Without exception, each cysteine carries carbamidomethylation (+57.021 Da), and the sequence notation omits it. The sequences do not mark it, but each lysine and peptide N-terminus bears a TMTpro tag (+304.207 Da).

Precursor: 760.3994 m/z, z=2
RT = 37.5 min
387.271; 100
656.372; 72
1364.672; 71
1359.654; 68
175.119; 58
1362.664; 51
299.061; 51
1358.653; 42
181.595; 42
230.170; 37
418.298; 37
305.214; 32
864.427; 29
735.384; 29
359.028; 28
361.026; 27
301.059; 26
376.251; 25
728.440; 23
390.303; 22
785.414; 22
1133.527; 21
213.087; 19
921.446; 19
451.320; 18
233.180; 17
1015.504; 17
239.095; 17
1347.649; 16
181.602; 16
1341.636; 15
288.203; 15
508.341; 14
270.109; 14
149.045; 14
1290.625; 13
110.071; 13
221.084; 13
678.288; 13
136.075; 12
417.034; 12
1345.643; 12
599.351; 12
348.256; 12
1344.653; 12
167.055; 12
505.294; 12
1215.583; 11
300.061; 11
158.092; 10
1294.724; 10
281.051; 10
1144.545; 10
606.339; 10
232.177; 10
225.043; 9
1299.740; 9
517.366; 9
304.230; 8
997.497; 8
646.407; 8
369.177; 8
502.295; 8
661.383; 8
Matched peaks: 158.092 y1-NH3 | 175.119 y1 | 270.109 int(GPD) | 288.203 y2 | 305.214 intact tag | 348.256 a1 | 369.177 int(GPDV) | 376.251 b1 | 387.271 y3 | 502.295 y4 | 505.294 b2 | 599.351 y5 | 606.339 b3 | 656.372 y6 | 735.384 b4 | 785.414 y7 | 864.427 b5 | 921.446 b6 | 997.497 y9-H2O | 1015.504 y9 | 1133.527 b8 | 1144.545 y10
Likeliest peptide: AETEEGPDVLR
ID confidence: high, 99%
Competing matches: none
Modified residues: only the fixed ones; Monoisotopic mass: 1518.7850 Da; Bond coverage: 10 of 10; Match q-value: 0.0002; Organism: Mus musculus

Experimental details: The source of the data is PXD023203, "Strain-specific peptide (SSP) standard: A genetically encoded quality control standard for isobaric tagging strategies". Sample from Mus musculus. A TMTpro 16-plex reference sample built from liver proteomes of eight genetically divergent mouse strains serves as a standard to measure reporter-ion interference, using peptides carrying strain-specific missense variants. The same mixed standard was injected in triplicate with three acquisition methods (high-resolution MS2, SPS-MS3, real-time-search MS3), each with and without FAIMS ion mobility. Conditions of this sample: material: liver; mixed channels: liver from 8 mouse strains (129S1/SvImJ, A/J, C57BL/6J, CAST/EiJ, NOD/ShiLtJ, NZO/HlLtJ, PWK/PhJ, WSB/EiJ). Digestion enzyme: trypsin. Mass spectrometer: Orbitrap Eclipse. Fragmentation method: HCD.